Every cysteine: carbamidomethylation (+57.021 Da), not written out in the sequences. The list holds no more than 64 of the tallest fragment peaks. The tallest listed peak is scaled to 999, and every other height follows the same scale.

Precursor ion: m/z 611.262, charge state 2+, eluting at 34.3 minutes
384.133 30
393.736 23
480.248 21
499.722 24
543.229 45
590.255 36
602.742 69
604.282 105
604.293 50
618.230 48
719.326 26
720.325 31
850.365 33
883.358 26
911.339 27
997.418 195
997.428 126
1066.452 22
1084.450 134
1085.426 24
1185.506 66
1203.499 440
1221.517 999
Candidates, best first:
1. HSFMDHYER | 99%
Modifications: none
Theoretical neutral mass: 1220.5033 Da
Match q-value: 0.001
Observed mass: 1220.509 Da
Order not fixed by the main ion series: F3-D5, H6-R9
What each peak is: p 1221.517; y7 997.418; y8 1084.450; y4 604.282; p-NH3++ 602.742; b5 618.230; internal MDH 384.133; y8-H2O 1066.452

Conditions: Proteins were cut into peptides with trypsin. Recorded on timsTOF HT.